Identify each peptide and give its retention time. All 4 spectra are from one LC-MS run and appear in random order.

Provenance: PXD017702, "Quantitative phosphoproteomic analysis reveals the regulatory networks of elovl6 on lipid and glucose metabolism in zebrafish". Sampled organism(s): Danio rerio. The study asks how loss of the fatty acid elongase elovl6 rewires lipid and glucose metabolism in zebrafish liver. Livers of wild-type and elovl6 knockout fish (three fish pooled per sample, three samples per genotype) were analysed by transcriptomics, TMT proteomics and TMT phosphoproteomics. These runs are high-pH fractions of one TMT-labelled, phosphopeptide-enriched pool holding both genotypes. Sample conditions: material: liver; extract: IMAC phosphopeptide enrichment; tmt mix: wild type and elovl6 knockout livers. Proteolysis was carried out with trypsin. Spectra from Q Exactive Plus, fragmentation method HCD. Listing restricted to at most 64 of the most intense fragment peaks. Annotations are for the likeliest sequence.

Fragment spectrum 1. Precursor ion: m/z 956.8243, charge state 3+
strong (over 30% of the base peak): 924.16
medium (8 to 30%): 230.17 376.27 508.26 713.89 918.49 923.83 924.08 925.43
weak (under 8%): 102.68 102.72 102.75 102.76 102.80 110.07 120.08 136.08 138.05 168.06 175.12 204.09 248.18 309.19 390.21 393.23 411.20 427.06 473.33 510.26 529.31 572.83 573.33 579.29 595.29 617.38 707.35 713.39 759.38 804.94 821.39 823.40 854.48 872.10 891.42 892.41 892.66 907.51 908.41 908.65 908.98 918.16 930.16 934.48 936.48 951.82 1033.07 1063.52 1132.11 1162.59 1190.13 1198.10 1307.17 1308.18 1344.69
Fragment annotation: imm(Y) = 136.08, cleaved tag = 230.17, y1 = 376.27, b1 = 393.23, b2 = 508.26, y7++ = 529.31, y8++ = 572.83, y8++ M+1 = 573.33, b3 = 579.29, b4 = 707.35, y11++ = 713.89, y13-H3PO4++ = 804.94, b6 = 821.39, y14-H3PO4++ = 854.48, p-H3PO4+++ = 924.16, b7 = 934.48, b8 = 1063.52, y20-H3PO4++ = 1132.11, b9 = 1162.59, b21-H3PO4++ = 1198.10, b11-H3PO4 = 1344.69
Peptide: [TMT6plex]-YDAQGGIEVIS[Phospho]PANSPALREDK[TMT6plex] (prob. 99%)
RT: 39.5 min

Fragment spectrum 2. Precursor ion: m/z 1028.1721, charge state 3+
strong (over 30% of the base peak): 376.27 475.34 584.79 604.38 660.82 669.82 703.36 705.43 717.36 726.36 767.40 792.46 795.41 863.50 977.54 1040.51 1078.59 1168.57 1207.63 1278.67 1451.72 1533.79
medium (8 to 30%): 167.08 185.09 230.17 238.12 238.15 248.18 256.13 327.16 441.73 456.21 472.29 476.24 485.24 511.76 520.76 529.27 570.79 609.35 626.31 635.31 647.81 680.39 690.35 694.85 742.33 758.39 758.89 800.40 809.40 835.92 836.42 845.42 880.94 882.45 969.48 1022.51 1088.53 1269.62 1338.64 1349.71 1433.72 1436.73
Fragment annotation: int. PS-H2O = 167.08, int. PS = 185.09, cleaved tag = 230.17, int. PSA-H2O = 238.12, int. PSA = 256.13, int. PSAA = 327.16, y1 = 376.27, b6++ = 441.73, int. PSAAE = 456.21, b2 = 472.29, y2 = 475.34, b7-H2O++ = 476.24, b7++ = 485.24, b8-H2O++ = 511.76, b8++ = 520.76, b9++ = 584.79, y3 = 604.38, b3 = 609.35, b10-H2O++ = 626.31, b10++ = 635.31, b11-H3PO4++ = 669.82, b4 = 680.39, y4 = 705.43, b12-H3PO4++ = 726.36, y13-H2O++ = 758.39, y13-NH3++ = 758.89, y13++ = 767.40, y5 = 792.46, b5 = 795.41, y6 = 863.50, b6 = 882.45, b7 = 969.48, y7 = 977.54, b8 = 1040.51, y8 = 1078.59, b9 = 1168.57, y9 = 1207.63, b10 = 1269.62, y10 = 1278.67, b11-H3PO4 = 1338.64, y11 = 1349.71, y12 = 1436.73, b12-H3PO4 = 1451.72, y13 = 1533.79
Peptide: [TMT6plex]-LEHADSSAQTS[Phospho]LPSAAETNASTEVK[TMT6plex] (prob. 90%); or [TMT6plex]-LEHADSSAQT[Phospho]SLPSAAETNASTEVK[TMT6plex] (prob. 5%)
RT: 32.3 min

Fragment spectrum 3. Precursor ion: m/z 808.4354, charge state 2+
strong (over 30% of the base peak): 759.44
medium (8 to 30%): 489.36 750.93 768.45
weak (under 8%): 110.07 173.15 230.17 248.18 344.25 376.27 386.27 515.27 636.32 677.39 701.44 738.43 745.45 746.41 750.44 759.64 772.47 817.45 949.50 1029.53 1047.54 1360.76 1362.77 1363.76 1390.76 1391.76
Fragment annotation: cleaved tag = 230.17, y1 = 376.27, b1 = 386.27, y2 = 489.36, b7-H3PO4++ = 515.27, b3 = 677.39, y4 = 701.44, b4-H3PO4 = 746.41, p-H3PO4++ = 759.44, y5 = 772.47, b5-H3PO4 = 817.45, b7-H3PO4 = 1029.53
Peptide: [TMT6plex]-RQYS[Phospho]APDLK[TMT6plex] (prob. 99%)
RT: 25.6 min

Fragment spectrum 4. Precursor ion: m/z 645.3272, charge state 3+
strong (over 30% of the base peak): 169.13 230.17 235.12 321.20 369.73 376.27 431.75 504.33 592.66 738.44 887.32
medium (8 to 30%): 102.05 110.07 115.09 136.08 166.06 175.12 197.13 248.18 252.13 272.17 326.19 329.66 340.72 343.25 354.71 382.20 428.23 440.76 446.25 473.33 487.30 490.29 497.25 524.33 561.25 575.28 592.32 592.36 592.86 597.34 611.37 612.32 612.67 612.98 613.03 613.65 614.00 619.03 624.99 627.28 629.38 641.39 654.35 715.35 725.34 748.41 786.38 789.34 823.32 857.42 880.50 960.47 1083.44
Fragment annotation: imm(H) = 110.07, cleaved tag = 230.17, y3++ = 321.20, y4++ = 369.73, y1 = 376.27, b2-CH4SO = 428.23, y2-NH3 = 487.30, y2 = 504.33, y7++ = 524.33, b3-H3PO4 = 561.25, p-H3PO4+++ = 612.67, y3 = 641.39, y4 = 738.44, b5-H3PO4 = 789.34, b5-CH4SO = 823.32, b5 = 887.32, b7 = 1083.44
Peptide: [TMT6plex]-M[Oxidation]DS[Phospho]PMPVIPHQK[TMT6plex] (prob. 99%)
RT: 30.9 min